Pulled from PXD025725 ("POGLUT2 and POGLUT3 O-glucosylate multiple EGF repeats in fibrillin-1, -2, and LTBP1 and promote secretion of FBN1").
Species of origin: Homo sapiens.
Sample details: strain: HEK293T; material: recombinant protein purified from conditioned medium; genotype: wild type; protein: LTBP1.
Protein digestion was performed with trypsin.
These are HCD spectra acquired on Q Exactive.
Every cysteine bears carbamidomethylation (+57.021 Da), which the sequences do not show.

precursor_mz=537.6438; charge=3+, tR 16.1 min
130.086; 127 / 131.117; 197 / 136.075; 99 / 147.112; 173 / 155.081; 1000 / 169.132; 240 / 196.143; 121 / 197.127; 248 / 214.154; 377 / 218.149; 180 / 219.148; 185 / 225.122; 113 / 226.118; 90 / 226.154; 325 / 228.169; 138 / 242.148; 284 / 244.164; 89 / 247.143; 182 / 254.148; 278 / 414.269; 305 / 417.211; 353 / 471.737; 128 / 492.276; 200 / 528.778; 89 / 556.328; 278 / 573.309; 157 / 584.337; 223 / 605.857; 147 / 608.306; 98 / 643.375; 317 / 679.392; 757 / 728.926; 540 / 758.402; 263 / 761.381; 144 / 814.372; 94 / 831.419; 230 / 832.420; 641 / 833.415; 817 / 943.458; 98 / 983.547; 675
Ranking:
1) GPVFVKPKN[+0.9840]TQPVAK, probability 98%
Mods: deamidation on N9
Elemental formula: C75H123N19O20
Error: -6.0 ppm
Backbone bonds with an ion: 10 of 14
From protein: Latent-transforming growth factor beta-binding protein 1 (LTBP1, Q14766)
Residues: 753-767
Order not shown by the fragments: G1-P2, P7-K8, T10-Q11, P12-V13
Annotated peaks: y1 147.112, y2 218.149, y4 414.269, y6 643.375, y7 758.402, y9 983.547, y9^2 492.276, y10^2 556.328, y11^2 605.857, y12^2 679.392, y13^2 728.926, b2 155.081, b3 254.148, y1-NH3 130.086, a3 226.154, internal-PV-CO 169.132, internal-PV 197.127, internal-VF-CO 219.148, internal-QP 226.118, internal-VK 228.169, internal-VF 247.143